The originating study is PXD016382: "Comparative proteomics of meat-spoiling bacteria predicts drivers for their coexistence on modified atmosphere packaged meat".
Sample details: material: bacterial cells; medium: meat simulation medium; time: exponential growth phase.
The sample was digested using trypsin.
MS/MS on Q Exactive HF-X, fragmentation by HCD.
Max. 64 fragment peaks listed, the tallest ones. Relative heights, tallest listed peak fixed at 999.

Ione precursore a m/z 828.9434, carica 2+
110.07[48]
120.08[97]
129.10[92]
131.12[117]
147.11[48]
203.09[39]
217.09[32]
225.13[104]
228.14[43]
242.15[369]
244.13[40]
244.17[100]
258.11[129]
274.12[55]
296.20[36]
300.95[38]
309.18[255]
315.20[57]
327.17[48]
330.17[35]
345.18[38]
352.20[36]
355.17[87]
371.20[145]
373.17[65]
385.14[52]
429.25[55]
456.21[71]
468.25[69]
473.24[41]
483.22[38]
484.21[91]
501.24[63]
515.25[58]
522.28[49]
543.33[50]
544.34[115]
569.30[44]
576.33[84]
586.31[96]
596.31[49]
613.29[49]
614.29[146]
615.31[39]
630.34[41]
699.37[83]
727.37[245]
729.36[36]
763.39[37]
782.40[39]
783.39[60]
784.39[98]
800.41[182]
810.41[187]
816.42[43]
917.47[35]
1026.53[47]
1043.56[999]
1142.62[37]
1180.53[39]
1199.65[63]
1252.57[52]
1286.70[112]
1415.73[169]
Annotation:
147.11  y1
244.17  y2
315.20  y3
429.25  y4
576.33  y5
1043.56  y9
522.28  y9++
1142.62  y10
1199.65  y11
1286.70  y12
1415.73  y13
242.15  b2
371.20  b3
515.25  b5
129.10  y1-H2O
1026.53  y9-NH3
699.37  y13-H2O++
763.39  y14-H2O++
225.13  b2-NH3
596.31  b6-H2O
217.09  internal ES
244.13  internal SGV
258.11  internal QE
355.17  internal PEQ
373.17  internal ESGV
468.25  internal PEQI
120.08  immonium F
Proposed peptides:
- IQESGVPEQIFNAPK - 99%
PTMs: none | Precursor mass error: +12.3 ppm | Matched intensity: 54% | Cleavages seen: 10 of 14 | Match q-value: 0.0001 | Measured neutral mass: 1655.872 Da